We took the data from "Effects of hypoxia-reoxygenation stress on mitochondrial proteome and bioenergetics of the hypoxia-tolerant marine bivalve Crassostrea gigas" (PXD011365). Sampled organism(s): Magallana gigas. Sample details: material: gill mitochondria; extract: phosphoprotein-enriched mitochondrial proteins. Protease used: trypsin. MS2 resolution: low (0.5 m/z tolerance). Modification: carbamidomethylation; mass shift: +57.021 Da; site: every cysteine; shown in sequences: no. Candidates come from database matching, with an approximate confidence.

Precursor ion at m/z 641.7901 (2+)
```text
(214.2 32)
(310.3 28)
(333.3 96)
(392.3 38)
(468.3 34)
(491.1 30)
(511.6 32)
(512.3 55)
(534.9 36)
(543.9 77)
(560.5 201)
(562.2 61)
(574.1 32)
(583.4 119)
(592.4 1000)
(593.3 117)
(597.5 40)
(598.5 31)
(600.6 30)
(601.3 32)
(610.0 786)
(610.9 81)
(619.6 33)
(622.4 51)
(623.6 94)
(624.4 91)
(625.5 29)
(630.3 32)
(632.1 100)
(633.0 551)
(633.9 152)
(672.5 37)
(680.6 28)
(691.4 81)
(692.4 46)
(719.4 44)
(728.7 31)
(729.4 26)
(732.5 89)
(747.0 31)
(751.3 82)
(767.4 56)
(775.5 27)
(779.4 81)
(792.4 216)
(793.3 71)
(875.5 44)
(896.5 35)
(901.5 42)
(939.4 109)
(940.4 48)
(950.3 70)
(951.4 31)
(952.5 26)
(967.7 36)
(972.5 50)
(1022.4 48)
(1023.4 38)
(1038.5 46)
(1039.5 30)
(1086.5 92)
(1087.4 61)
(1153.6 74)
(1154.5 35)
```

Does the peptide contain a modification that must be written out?
Yes. Reportable: oxidation on M4.

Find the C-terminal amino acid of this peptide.
R (arginine).

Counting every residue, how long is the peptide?
11 amino acid residues.

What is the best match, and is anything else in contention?
VPFM[+15.9949]TENDSAR
Estimated confidence: almost certain

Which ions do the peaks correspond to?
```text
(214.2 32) [?]
(310.3 28) [?]
(333.3 96) [y3]
(392.3 38) [?]
(468.3 34) [?]
(491.1 30) [b4]
(511.6 32) [?]
(512.3 55) [?]
(534.9 36) [?]
(543.9 77) [y9^2+]
(560.5 201) [?]
(562.2 61) [y5]
(574.1 32) [?]
(583.4 119) [y10-H2O^2+]
(592.4 1000) [y10^2+ or b5]
(593.3 117) [?]
(597.5 40) [?]
(598.5 31) [?]
(600.6 30) [?]
(601.3 32) [?]
(610.0 786) [?]
(610.9 81) [?]
(619.6 33) [?]
(622.4 51) [?]
(623.6 94) [?]
(624.4 91) [?]
(625.5 29) [?]
(630.3 32) [?]
(632.1 100) [?]
(633.0 551) [precursor-H2O^2+]
(633.9 152) [?]
(672.5 37) [?]
(680.6 28) [?]
(691.4 81) [y6]
(692.4 46) [y6 M+1]
(719.4 44) [?]
(728.7 31) [?]
(729.4 26) [?]
(732.5 89) [?]
(747.0 31) [?]
(751.3 82) [?]
(767.4 56) [?]
(775.5 27) [?]
(779.4 81) [?]
(792.4 216) [y7]
(793.3 71) [y7 M+1]
(875.5 44) [?]
(896.5 35) [?]
(901.5 42) [?]
(939.4 109) [y8]
(940.4 48) [y8 M+1]
(950.3 70) [b8]
(951.4 31) [b8 M+1]
(952.5 26) [?]
(967.7 36) [?]
(972.5 50) [?]
(1022.4 48) [?]
(1023.4 38) [?]
(1038.5 46) [?]
(1039.5 30) [?]
(1086.5 92) [y9]
(1087.4 61) [y9 M+1]
(1153.6 74) [?]
(1154.5 35) [?]
```